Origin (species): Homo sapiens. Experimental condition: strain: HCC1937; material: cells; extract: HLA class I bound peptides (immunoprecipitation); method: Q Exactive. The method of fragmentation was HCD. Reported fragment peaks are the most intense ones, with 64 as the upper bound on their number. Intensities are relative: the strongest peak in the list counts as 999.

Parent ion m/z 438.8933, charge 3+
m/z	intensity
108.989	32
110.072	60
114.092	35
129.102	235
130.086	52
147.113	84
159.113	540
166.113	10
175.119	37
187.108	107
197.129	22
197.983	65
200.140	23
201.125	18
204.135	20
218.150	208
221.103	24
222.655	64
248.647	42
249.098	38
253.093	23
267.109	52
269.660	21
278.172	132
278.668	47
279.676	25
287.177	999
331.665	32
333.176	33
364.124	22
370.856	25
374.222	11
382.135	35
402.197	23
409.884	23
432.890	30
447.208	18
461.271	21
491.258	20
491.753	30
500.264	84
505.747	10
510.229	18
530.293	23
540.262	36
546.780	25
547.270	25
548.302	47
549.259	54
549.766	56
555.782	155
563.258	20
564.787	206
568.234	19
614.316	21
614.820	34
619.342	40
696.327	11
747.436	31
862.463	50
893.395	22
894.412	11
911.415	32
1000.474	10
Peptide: SVEHDKASKDAK [0.99]
Chemical formula: C54H91N17O21 | Bonds covered: 11 of 11 | Measured neutral mass: 1313.658 Da
Marked peaks: 147.113 is y(1), 218.150 is y(2), 333.176 is y(3), 461.271 is y(4), 548.302 is y(5), 619.342 is y(6), 747.436 is y(7), 374.222 is y(7) 2+, 862.463 is y(8), 500.264 is y(9) 2+, 564.787 is y(10) 2+, 614.316 is y(11) 2+, 409.884 is y(11) 3+, 187.108 is b(2), 568.234 is b(5), 696.327 is b(6), 491.753 is b(9) 2+, 549.259 is b(10) 2+, 129.102 is y(1)-H2O, 130.086 is y(1)-NH3, 200.140 is y(2)-H2O, 201.125 is y(2)-NH3, 530.293 is y(5)-H2O, 491.258 is y(9)-H2O 2+, 555.782 is y(10)-H2O 2+, 540.262 is b(10)-H2O 2+, 159.113 is a(2), 432.890 is p-H2O 3+, 249.098 is int(EH-H2O), 253.093 is int(HD), 267.109 is int(EH), 364.124 is int(EHD-H2O), 382.135 is int(EHD), 402.197 is int(DKAS), 510.229 is int(EHDK), 110.072 is imm(H), 549.766 is b(10) 2+ iso1